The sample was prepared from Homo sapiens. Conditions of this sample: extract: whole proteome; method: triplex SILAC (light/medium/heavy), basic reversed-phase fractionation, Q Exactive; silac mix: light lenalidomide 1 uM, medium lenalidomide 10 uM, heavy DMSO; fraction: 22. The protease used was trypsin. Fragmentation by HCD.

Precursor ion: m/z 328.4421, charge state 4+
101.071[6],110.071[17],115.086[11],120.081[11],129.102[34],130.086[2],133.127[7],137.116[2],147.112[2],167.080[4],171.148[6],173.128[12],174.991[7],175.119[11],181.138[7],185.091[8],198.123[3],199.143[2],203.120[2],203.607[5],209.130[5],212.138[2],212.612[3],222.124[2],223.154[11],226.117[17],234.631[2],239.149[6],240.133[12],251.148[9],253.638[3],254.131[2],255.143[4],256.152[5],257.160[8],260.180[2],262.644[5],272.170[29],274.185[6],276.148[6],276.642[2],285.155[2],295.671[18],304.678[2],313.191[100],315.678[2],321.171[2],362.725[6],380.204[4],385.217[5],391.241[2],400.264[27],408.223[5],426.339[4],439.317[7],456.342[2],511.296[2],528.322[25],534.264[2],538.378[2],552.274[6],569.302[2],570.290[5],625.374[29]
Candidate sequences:
  KQQTTVPQKPR 99%
PTMs: none; Elemental formula: C56H99N19O17; Calculated monoisotopic mass: 1309.7466 Da; Precursor error: -5.6 ppm; Matched intensity: 55%; Backbone bonds with an ion: 8 of 10; Residues whose order the peaks leave open: K1-Q2
Peak assignments: [(175.119, "y1"), (272.170, "y2"), (400.264, "y3"), (528.322, "y4"), (625.374, "y5"), (313.191, "y5(2+)"), (209.130, "y5(3+)"), (362.725, "y6(2+)"), (257.160, "b2"), (385.217, "b3"), (255.143, "y2-NH3"), (511.296, "y4-NH3"), (256.152, "y4-NH3(2+)"), (304.678, "y5-NH3(2+)"), (239.149, "b2-H2O"), (240.133, "b2-NH3"), (234.631, "b4-H2O(2+)"), (569.302, "b5-H2O"), (570.290, "b5-NH3"), (285.155, "b5-H2O(2+)"), (198.123, "internal PQ-CO"), (226.117, "internal PQ"), (101.071, "immonium Q")]